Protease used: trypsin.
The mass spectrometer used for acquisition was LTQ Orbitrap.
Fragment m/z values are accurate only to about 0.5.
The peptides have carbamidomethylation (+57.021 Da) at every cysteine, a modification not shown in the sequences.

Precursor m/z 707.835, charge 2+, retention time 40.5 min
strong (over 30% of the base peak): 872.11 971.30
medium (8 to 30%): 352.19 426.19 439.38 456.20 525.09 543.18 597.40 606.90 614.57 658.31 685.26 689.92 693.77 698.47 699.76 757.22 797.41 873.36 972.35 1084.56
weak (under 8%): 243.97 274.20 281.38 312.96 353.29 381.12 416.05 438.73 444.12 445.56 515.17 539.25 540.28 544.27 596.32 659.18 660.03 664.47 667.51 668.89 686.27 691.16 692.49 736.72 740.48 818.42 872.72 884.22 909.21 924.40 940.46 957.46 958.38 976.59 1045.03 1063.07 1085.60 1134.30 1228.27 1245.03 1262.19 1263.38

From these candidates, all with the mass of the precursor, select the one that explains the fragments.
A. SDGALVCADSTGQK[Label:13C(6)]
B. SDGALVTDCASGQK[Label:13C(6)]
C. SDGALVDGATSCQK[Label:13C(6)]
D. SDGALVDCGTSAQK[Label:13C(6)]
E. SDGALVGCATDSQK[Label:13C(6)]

Candidate D: SDGALVDCGTSAQK[Label:13C(6)]. Compare the matched b and y ions: 12 for A, 10 for B, 12 for C, 19 for D and 10 for E.

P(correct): 0.99
What each peak is:
872.11 y8
971.30 y9
757.22 y7
543.18 b6
972.35 y9 M+1
525.09 b6-H2O
606.90 y12++
426.19 b5-H2O
658.31 b7
1084.56 y10
439.38 y4
597.40 y6
352.19 y3
699.76 precursor-NH3++
312.96 b4-H2O
515.17 a6
444.12 b5
958.38 b10-H2O
659.18 b7 M+1
818.42 b8
544.27 b6 M+1
1085.60 y10 M+1
540.28 y5
416.05 a5
1134.30 b12
664.47 y13++